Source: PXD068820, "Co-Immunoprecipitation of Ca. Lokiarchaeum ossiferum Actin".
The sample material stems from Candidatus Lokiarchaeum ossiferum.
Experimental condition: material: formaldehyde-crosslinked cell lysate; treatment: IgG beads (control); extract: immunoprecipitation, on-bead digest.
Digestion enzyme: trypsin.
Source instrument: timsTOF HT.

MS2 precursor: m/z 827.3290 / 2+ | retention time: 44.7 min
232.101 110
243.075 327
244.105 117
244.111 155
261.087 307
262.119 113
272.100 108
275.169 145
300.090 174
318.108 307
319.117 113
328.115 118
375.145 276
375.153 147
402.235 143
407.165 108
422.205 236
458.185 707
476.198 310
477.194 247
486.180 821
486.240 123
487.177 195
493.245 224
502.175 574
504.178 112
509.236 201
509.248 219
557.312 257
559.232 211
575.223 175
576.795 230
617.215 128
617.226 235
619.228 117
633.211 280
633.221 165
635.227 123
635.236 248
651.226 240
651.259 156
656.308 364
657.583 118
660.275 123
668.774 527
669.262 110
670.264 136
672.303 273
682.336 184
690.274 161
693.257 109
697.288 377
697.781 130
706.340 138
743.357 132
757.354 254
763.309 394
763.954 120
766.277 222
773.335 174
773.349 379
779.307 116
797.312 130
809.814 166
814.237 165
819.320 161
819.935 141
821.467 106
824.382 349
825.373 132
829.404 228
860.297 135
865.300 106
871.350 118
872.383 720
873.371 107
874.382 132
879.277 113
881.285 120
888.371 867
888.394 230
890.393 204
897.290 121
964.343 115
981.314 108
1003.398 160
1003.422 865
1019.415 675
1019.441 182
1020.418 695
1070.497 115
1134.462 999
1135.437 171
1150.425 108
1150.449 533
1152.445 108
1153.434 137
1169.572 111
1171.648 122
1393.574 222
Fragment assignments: 275.17 = y(2); 422.21 = y(3); 509.24 = y(4); 672.30 = y(5); 773.35 = y(6); 888.37 = y(7); 1019.42 = y(8); 1150.45 = y(9); 668.77 = y(10) 2+; 1393.57 = y(11); 697.29 = y(11) 2+; 261.09 = b(2); 318.11 = b(3); 635.23 = b(5); 766.28 = b(6); 881.29 = b(7); 871.35 = y(7)-NH3; 243.08 = b(2)-H2O; 486.18 = b(4)-H2O; 617.23 = b(5)-H2O; 964.34 = b(8)-H2O; 375.15 = int(MGW); 1020.42 = y(8) isotope
Interpretation: EMGWMMDTYSM(+15.99)QK (probable) / EMGWM(+15.99)MDTYSMQK (outside chance)
The doubt is over which residue is modified.
Molecular formula: C69H104N16O23S4; Calculated monoisotopic mass: 1652.6343 Da; Precursor error: +5.5 ppm; Share of listed intensity explained: 34%; From protein: Glutamate dehydrogenase (NEF87_004432, A0ABY6HZ48); Stretches of unproven order: E1-M2, Q12-K13